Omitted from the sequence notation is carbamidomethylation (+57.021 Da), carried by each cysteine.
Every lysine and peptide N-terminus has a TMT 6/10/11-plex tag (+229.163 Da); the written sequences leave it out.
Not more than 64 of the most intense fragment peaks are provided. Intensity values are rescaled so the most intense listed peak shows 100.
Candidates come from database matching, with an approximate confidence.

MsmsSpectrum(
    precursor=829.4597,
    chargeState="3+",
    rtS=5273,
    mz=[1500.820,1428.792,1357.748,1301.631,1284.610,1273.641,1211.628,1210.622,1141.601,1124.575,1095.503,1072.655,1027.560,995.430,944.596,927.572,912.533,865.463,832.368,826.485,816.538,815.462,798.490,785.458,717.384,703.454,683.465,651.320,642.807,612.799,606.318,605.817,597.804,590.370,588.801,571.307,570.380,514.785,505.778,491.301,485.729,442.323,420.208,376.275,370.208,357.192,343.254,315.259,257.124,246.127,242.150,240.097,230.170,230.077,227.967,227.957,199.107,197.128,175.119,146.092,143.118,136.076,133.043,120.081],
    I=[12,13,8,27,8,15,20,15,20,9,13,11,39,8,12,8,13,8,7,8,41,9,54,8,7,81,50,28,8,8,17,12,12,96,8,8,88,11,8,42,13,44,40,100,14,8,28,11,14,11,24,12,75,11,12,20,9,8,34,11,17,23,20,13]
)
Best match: LVQLDNDNCIQQLIVDK
Reliability: 99%
Lower-ranked matches: none in contention
Modifications: only the fixed ones
Formula: C102[13C]8H186N26[15N]2O34S
Error: -1.7 ppm
Explained intensity: 66%
Precursor neutral mass: 2485.357 Da
Annotated peaks:
m/z 133.043: immonium C(cam)
m/z 230.077: int(DN)
m/z 230.170: tag ion
m/z 242.150: int(QL)
m/z 257.124: int(QQ)
m/z 315.259: a1
m/z 343.254: b1
m/z 370.208: int(IQQ)
m/z 376.275: y1
m/z 442.323: b2
m/z 491.301: y2
m/z 570.380: b3
m/z 590.370: y3
m/z 683.465: b4
m/z 703.454: y4
m/z 798.490: b5
m/z 816.538: y5
m/z 912.533: b6
m/z 927.572: y6-NH3
m/z 944.596: y6
m/z 1027.560: b7
m/z 1072.655: y7
m/z 1124.575: b8-NH3
m/z 1141.601: b8
m/z 1273.641: a9
m/z 1284.610: b9-NH3
m/z 1301.631: b9

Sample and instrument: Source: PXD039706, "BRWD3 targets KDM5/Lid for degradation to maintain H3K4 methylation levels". Derived from Drosophila melanogaster. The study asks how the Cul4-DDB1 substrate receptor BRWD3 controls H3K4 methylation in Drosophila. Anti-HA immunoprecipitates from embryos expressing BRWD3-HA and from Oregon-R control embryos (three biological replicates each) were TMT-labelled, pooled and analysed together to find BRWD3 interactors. Sample details: material: embryos; time: 18-24 h after egg laying; extract: anti-HA immunoprecipitation; mixed conditions: BRWD3-HA IP and Oregon-R control IP, 3 replicates each. Digestion was done with trypsin. Which instrument and fragmentation? Orbitrap Fusion and HCD.